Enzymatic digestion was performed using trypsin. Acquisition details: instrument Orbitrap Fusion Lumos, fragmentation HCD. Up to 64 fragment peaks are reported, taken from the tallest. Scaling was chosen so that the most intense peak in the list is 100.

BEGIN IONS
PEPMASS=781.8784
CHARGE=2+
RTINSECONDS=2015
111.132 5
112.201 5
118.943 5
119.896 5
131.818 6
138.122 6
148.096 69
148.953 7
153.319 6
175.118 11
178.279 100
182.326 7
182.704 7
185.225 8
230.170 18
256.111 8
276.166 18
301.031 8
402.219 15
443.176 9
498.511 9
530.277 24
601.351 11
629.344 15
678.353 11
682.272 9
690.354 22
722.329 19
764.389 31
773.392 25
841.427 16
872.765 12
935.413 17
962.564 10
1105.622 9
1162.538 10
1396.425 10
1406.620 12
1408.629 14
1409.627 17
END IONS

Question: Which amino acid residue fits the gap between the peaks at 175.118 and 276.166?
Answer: They sit 101.048 apart, and that matches threonine (T) (residue mass 101.048).

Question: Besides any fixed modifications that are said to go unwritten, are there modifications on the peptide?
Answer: Yes. Modification list: a TMT 6/10/11-plex tag on the N-terminus.

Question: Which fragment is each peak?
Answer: 175.118 [y1], 276.166 [y2], 722.329 [y6], 402.219 [b2], 530.277 [b3], 629.344 [b4], 841.427 [b6], 601.351 [a4], 230.170 [cleaved tag]

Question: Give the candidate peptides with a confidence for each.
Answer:
#1 [+229.1629]-GDQVPDTESETR (confidence 0.99)